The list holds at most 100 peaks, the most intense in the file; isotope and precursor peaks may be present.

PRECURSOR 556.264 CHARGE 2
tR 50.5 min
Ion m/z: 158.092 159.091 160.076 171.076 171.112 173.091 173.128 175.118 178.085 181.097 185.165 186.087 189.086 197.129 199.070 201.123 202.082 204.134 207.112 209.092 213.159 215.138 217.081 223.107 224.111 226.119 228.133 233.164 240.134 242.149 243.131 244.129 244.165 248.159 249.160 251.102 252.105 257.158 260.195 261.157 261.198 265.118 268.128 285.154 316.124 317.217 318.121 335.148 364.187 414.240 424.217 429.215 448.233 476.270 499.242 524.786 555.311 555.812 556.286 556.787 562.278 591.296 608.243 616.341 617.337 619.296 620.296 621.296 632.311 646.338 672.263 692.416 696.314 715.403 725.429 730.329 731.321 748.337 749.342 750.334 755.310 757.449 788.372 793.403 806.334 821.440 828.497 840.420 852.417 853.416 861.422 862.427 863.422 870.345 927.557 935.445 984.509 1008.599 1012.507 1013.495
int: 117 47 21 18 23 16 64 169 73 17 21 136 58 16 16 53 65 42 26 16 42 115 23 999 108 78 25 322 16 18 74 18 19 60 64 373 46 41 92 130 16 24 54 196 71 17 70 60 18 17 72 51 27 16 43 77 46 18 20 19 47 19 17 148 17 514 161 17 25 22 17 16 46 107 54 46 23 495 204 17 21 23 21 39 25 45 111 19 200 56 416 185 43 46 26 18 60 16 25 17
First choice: SYLEGNIC(+57.02)R
Confidence: 0.99
Other contenders: -
Formula: C46H74N14O16S
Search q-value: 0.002
Precursor neutral mass: 1110.513 Da
Residues whose order the peaks leave open: S1-Y2
Labelled peaks: y1-NH3 (158.092), y1 (175.118), int. LE-CO (215.138), a2 (223.107), a2+i (224.111), int. NI (228.133), int. LE (243.131), b2 (251.102), b2+i (252.105), int. GNI (285.154), y2-NH3 (318.121), y2 (335.148), b3 (364.187), y3 (448.233), y4 (562.278), y5 (619.296), y5+i (620.296), y5+2i (621.296), y6-H2O (730.329), y6 (748.337), y6+i (749.342), y7 (861.422), y7+i (862.427)

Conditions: Proteins were cut into peptides with trypsin. Recorded on Q Exactive.